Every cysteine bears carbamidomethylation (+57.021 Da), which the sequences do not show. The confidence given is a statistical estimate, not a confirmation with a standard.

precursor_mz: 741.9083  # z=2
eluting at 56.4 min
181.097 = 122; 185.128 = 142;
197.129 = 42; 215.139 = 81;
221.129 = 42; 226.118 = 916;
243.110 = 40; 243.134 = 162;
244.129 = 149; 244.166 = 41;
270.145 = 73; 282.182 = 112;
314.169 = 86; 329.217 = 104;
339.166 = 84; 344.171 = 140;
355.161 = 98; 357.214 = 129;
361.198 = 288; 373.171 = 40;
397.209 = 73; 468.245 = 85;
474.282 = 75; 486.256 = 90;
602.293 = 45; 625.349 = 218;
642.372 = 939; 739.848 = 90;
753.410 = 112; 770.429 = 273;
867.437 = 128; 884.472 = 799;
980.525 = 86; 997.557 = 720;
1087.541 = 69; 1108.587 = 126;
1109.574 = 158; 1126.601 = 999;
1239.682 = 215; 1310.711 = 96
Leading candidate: ATAIELNQPAIWR
How sure: high
Could also be: none
Monoisotopic mass: 1481.7991 Da
Explained intensity: 89%
Backbone bonds with an ion: 9 of 12
From protein: Coatomer subunit alpha (LMXM_33_4310, E9B5M6)
Protein positions: 649-661
Taxon: Leishmania mexicana
Observed mass: 1481.802 Da
Residues whose order the peaks leave open: A1-T2, P9-A10, W12-R13
What each peak is: internal AI at 185.128 | internal IE-CO at 215.139 | b3-H2O at 226.118 | internal NQ at 243.110 | internal IE at 243.134 | b3 at 244.129 | internal PAI at 282.182 | internal AIE at 314.169 | a4 at 329.217 | y2-NH3 at 344.171 | b4 at 357.214 | y2 at 361.198 | b5-H2O at 468.245 | y3 at 474.282 | b5 at 486.256 | y5-NH3 at 625.349 | y5 at 642.372 | y6-NH3 at 753.410 | y6 at 770.429 | y7 at 884.472 | y8-NH3 at 980.525 | y8 at 997.557 | y9-H2O at 1108.587 | y9-NH3 at 1109.574 | y9 at 1126.601 | y10 at 1239.682 | y11 at 1310.711

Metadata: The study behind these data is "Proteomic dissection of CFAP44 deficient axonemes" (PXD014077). Source species: Leishmania mexicana MHOM/GT/2001/U1103. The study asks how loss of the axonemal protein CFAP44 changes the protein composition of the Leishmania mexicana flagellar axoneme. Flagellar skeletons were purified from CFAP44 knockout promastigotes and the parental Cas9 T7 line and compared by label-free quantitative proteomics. For digestion, trypsin was used. For these measurements the instrument was Q Exactive and fragmentation was done by HCD.